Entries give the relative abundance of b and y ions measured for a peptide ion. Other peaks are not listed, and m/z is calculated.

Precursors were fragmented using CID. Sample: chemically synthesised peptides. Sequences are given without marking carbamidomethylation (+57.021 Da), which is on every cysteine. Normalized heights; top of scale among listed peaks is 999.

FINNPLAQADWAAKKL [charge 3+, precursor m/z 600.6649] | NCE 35
```text
- {230.17, 3} <y4++>
- {260.20, 13} <y2>
- {261.16, 71} <b2>
- {358.73, 33} <y6++>
- {375.20, 24} <b3>
- {388.29, 10} <y3>
- {416.24, 4} <y7++>
- {459.33, 8} <y4>
- {489.25, 32} <b4>
- {515.79, 26} <y9++>
- {530.37, 18} <y5>
- {551.31, 42} <y10++>
- {586.30, 46} <b5>
- {607.85, 8} <y11++>
- {656.37, 280} <y12++>
- {699.38, 8} <b6>
- {713.40, 92} <y13++>
- {716.45, 49} <y6>
- {770.42, 999} <y14++>
- {770.42, 999} <b7>
- {770.90, 821} <b14++>
- {826.96, 60} <y15++>
- {831.47, 6} <y7>
- {834.95, 49} <b15++>
- {898.48, 4} <b8>
- {902.51, 5} <y8>
- {969.52, 5} <b9>
- {1030.57, 4} <y9>
- {1084.54, 10} <b10>
- {1101.61, 3} <y10>
- {1214.69, 1} <y11>
- {1270.62, 1} <b11>
- {1311.74, 1} <y12>
- {1341.66, 1} <b12>
- {1412.70, 1} <b13>
- {1425.78, 1} <y13>
- {1540.79, 1} <b14>
```

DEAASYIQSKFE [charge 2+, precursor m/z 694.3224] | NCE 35
```text
- {245.08, 77} <b2>
- {295.13, 420} <y2>
- {316.11, 97} <b3>
- {376.20, 3} <y6++>
- {387.15, 81} <b4>
- {423.22, 124} <y3>
- {474.18, 61} <b5>
- {501.25, 2} <y8++>
- {510.26, 263} <y4>
- {536.77, 2} <y9++>
- {547.26, 215} <b10++>
- {572.29, 54} <y10++>
- {620.80, 303} <b11++>
- {636.81, 17} <y11++>
- {637.25, 131} <b6>
- {638.31, 238} <y5>
- {750.33, 225} <b7>
- {751.40, 269} <y6>
- {878.39, 190} <b8>
- {914.46, 134} <y7>
- {965.42, 192} <b9>
- {1001.49, 216} <y8>
- {1072.53, 86} <y9>
- {1093.52, 999} <b10>
- {1143.57, 54} <y10>
- {1240.58, 288} <b11>
```

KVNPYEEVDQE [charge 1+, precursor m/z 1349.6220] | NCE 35
```text
- {391.15, 3} <y3>
- {439.27, 3} <b4>
- {490.21, 4} <y4>
- {602.33, 33} <b5>
- {619.26, 13} <y5>
- {731.37, 118} <b6>
- {748.30, 17} <y6>
- {860.41, 129} <b7>
- {911.36, 9} <y7>
- {959.48, 349} <b8>
- {1008.42, 280} <y8>
- {1074.51, 999} <b9>
- {1122.46, 71} <y9>
- {1202.57, 304} <b10>
- {1221.53, 14} <y10>
```

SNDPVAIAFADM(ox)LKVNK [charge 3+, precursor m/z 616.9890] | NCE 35
```text
- {180.62, 1} <y3++>
- {202.08, 64} <b2>
- {261.16, 39} <y2>
- {301.21, 11} <y5++>
- {317.11, 120} <b3>
- {360.22, 13} <y3>
- {414.16, 13} <b4>
- {432.24, 70} <y7++>
- {488.32, 10} <y4>
- {513.23, 28} <b5>
- {541.29, 59} <y9++>
- {576.81, 110} <y10++>
- {584.27, 59} <b6>
- {601.40, 49} <y5>
- {633.35, 71} <y11++>
- {668.87, 149} <y12++>
- {697.35, 33} <b7>
- {718.40, 201} <y13++>
- {745.37, 45} <b14++>
- {748.44, 20} <y6>
- {766.93, 999} <y14++>
- {794.91, 83} <b15++>
- {824.44, 972} <y15++>
- {851.93, 25} <b16++>
- {863.47, 7} <y7>
- {881.46, 41} <y16++>
- {915.46, 22} <b9>
- {934.50, 7} <y8>
- {986.49, 3} <b10>
- {1081.57, 1} <y9>
- {1361.64, 1} <b13>
```

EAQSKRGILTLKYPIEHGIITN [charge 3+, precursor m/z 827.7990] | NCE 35
```text
- {234.11, 5} <y2>
- {329.15, 14} <b3>
- {347.19, 35} <y3>
- {379.20, 9} <b7++>
- {392.20, 14} <y7++>
- {416.18, 2} <b4>
- {435.74, 26} <b8++>
- {460.28, 7} <y4>
- {492.29, 41} <b9++>
- {497.27, 8} <y9++>
- {517.30, 20} <y5>
- {542.81, 39} <b10++>
- {544.27, 14} <b5>
- {578.80, 38} <y10++>
- {599.35, 187} <b11++>
- {642.85, 80} <y11++>
- {654.36, 247} <y6>
- {663.40, 591} <b12++>
- {699.39, 68} <y12++>
- {700.37, 82} <b6>
- {744.93, 927} <b13++>
- {757.40, 60} <b7>
- {783.40, 534} <y7>
- {793.46, 83} <b14++>
- {806.46, 138} <y14++>
- {850.00, 121} <b15++>
- {870.48, 74} <b8>
- {891.51, 33} <y16++>
- {896.48, 61} <y8>
- {914.52, 303} <b16++>
- {969.56, 53} <y17++>
- {983.05, 308} <b17++>
- {983.56, 307} <b9>
- {993.54, 535} <y9>
- {1011.56, 119} <b18++>
- {1033.61, 24} <y18++>
- {1068.10, 999} <b19++>
- {1084.61, 61} <b10>
- {1124.64, 784} <b20++>
- {1156.60, 455} <y10>
- {1175.17, 125} <b21++>
- {1176.67, 8} <y21++>
- {1197.69, 131} <b11>
- {1284.69, 77} <y11>
- {1325.79, 48} <b12>
- {1397.78, 10} <y12>
- {1488.85, 6} <b13>
- {1498.83, 8} <y13>
- {1585.91, 2} <b14>
- {1828.03, 2} <b16>
```

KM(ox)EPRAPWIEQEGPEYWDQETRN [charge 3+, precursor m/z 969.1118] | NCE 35
```text
- {276.14, 5} <b2>
- {289.16, 12} <y2>
- {324.16, 3} <y5++>
- {329.67, 2} <b5++>
- {365.19, 3} <b6++>
- {390.21, 131} <y3>
- {405.18, 43} <b3>
- {474.71, 16} <y7++>
- {502.23, 16} <b4>
- {506.76, 13} <b8++>
- {519.25, 60} <y4>
- {556.24, 3} <y8++>
- {563.30, 58} <b9++>
- {627.82, 80} <b10++>
- {647.31, 332} <y5>
- {658.33, 28} <b5>
- {669.29, 93} <y10++>
- {691.85, 102} <b11++>
- {697.80, 99} <y11++>
- {729.37, 59} <b6>
- {756.37, 446} <b12++>
- {762.32, 340} <y12++>
- {762.34, 340} <y6>
- {784.88, 317} <b13++>
- {826.35, 52} <y13++>
- {826.42, 52} <b7>
- {833.41, 52} <b14++>
- {890.87, 30} <y14++>
- {897.93, 252} <b15++>
- {948.42, 999} <y7>
- {979.46, 204} <b16++>
- {1012.50, 66} <b8>
- {1040.46, 115} <y16++>
- {1072.50, 272} <b17++>
- {1088.98, 36} <y17++>
- {1111.48, 334} <y8>
- {1124.50, 40} <y18++>
- {1125.59, 140} <b9>
- {1130.01, 557} <b18++>
- {1194.04, 110} <b19++>
- {1202.55, 12} <y19++>
- {1240.52, 61} <y9>
- {1251.08, 652} <y20++>
- {1254.63, 144} <b10>
- {1258.56, 299} <b20++>
- {1309.09, 27} <b21++>
- {1315.60, 109} <y21++>
- {1337.58, 320} <y10>
- {1382.69, 67} <b11>
- {1387.14, 5} <b22++>
- {1389.12, 367} <y22++>
- {1394.60, 498} <y11>
- {1511.73, 97} <b12>
- {1523.64, 108} <y12>
- {1568.75, 66} <b13>
- {1651.70, 35} <y13>
- {1665.81, 2} <b14>
- {1780.74, 41} <y14>
- {1794.85, 4} <b15>
- {1893.82, 8} <y15>
```

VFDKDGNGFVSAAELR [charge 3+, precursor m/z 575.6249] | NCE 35
```text
- {175.12, 13} <y1>
- {209.13, 3} <y3++>
- {247.14, 35} <b2>
- {280.16, 3} <y5++>
- {288.20, 58} <y2>
- {303.15, 3} <b5++>
- {323.68, 59} <y6++>
- {362.17, 29} <b3>
- {373.21, 146} <y7++>
- {388.68, 5} <b7++>
- {417.19, 146} <b8++>
- {417.25, 146} <y3>
- {446.75, 24} <y8++>
- {475.26, 14} <y9++>
- {488.28, 523} <y4>
- {490.73, 200} <b9++>
- {532.28, 128} <y10++>
- {540.26, 653} <b10++>
- {559.32, 251} <y5>
- {560.79, 84} <y11++>
- {583.78, 27} <b11++>
- {605.29, 43} <b5>
- {618.30, 8} <y12++>
- {619.30, 100} <b12++>
- {646.35, 999} <y6>
- {654.81, 58} <b13++>
- {662.31, 10} <b6>
- {682.35, 24} <y13++>
- {719.34, 55} <b14++>
- {739.87, 273} <y14++>
- {745.42, 333} <y7>
- {775.88, 17} <b15++>
- {776.36, 36} <b7>
- {813.40, 61} <y15++>
- {833.38, 56} <b8>
- {892.49, 7} <y8>
- {949.51, 3} <y9>
- {980.45, 208} <b9>
- {1063.55, 5} <y10>
- {1079.52, 51} <b10>
- {1120.57, 7} <y11>
- {1166.55, 2} <b11>
- {1237.58, 1} <b12>
```

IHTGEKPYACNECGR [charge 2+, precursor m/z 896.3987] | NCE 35
```text
- {251.15, 9} <b2>
- {352.20, 21} <b3>
- {392.17, 36} <y3>
- {409.22, 12} <b4>
- {499.26, 5} <b9++>
- {538.26, 120} <b5>
- {627.77, 21} <y10++>
- {635.26, 30} <y5>
- {666.36, 127} <b6>
- {720.80, 11} <y12++>
- {771.33, 315} <y13++>
- {795.29, 55} <y6>
- {839.86, 76} <y14++>
- {866.32, 91} <y7>
- {926.47, 10} <b8>
- {997.51, 36} <b9>
- {1029.39, 24} <y8>
- {1126.44, 999} <y9>
- {1254.54, 198} <y10>
- {1383.58, 38} <y11>
- {1400.63, 47} <b12>
- {1440.60, 112} <y12>
- {1541.65, 174} <y13>
- {1617.68, 6} <b14>
```

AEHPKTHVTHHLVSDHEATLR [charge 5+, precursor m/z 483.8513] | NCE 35
```text
- {144.61, 2} <y2++>
- {169.58, 1} <b3++>
- {175.12, 80} <y1>
- {195.13, 15} <y3++>
- {201.09, 74} <b2>
- {218.10, 1} <b4++>
- {222.12, 5} <b6+++>
- {230.65, 5} <y4++>
- {242.80, 2} <y6+++>
- {281.14, 1} <y7+++>
- {282.15, 9} <b5++>
- {288.20, 50} <y2>
- {295.17, 38} <y5++>
- {310.15, 9} <y8+++>
- {332.67, 6} <b6++>
- {334.51, 3} <b9+++>
- {338.15, 231} <b3>
- {343.18, 8} <y9+++>
- {363.70, 220} <y6++>
- {380.20, 18} <b10+++>
- {389.25, 179} <y3>
- {401.20, 75} <b7++>
- {425.88, 187} <b11+++>
- {426.56, 999} <y11+++>
- {435.20, 55} <b4>
- {450.74, 256} <b8++>
- {460.29, 528} <y4>
- {463.58, 511} <b12+++>
- {464.73, 323} <y8++>
- {472.24, 109} <y12+++>
- {496.60, 73} <b13+++>
- {501.26, 26} <b9++>
- {505.93, 226} <y13+++>
- {514.26, 504} <y9++>
- {525.61, 29} <b14+++>
- {538.95, 224} <y14+++>
- {563.29, 152} <b5>
- {563.95, 401} <b15+++>
- {569.79, 557} <b10++>
- {570.80, 494} <y10++>
- {584.64, 104} <y15+++>
- {589.33, 298} <y5>
- {609.64, 194} <b16+++>
- {618.32, 153} <y16+++>
- {638.32, 252} <b11++>
- {639.33, 160} <y11++>
- {652.65, 17} <b17+++>
- {661.02, 73} <y17+++>
- {664.34, 12} <b6>
- {693.37, 30} <y18+++>
- {694.86, 33} <b12++>
- {707.86, 17} <y12++>
- {710.02, 10} <b19+++>
- {726.39, 23} <y6>
- {739.05, 5} <y19+++>
- {744.40, 12} <b13++>
- {758.39, 10} <y13++>
- {787.91, 3} <b14++>
- {801.40, 98} <b7>
- {807.92, 9} <y14++>
- {841.42, 7} <y7>
- {845.43, 142} <b15++>
- {876.45, 2} <y15++>
- {900.47, 7} <b8>
- {913.96, 2} <b16++>
- {928.45, 18} <y8>
- {991.02, 1} <y17++>
- {1001.52, 5} <b9>
- {1027.52, 9} <y9>
- {1138.58, 2} <b10>
- {1140.60, 1} <y10>
```

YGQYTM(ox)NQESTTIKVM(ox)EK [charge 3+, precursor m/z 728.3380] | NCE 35
```text
- {212.10, 5} <y3++>
- {221.09, 23} <b2>
- {276.16, 12} <y2>
- {325.68, 19} <y5++>
- {349.15, 143} <b3>
- {382.22, 16} <y6++>
- {423.19, 22} <y3>
- {483.27, 53} <y8++>
- {512.21, 82} <b4>
- {522.26, 55} <y4>
- {526.79, 71} <y9++>
- {591.31, 101} <y10++>
- {613.26, 38} <b5>
- {650.35, 87} <y5>
- {655.34, 167} <y11++>
- {712.36, 192} <y12++>
- {760.30, 29} <b6>
- {763.44, 43} <y6>
- {785.88, 266} <y13++>
- {831.38, 14} <b14++>
- {836.40, 670} <y14++>
- {864.49, 32} <y7>
- {874.34, 14} <b7>
- {880.91, 13} <b15++>
- {917.93, 999} <y15++>
- {954.43, 20} <b16++>
- {965.53, 39} <y8>
- {981.96, 40} <y16++>
- {1002.40, 63} <b8>
- {1010.47, 174} <y17++>
- {1018.95, 21} <b17++>
- {1052.57, 35} <y9>
- {1131.44, 12} <b9>
- {1181.61, 23} <y10>
- {1218.47, 6} <b10>
- {1309.67, 16} <y11>
- {1423.71, 1} <y12>
- {1533.65, 1} <b13>
- {1570.75, 2} <y13>
```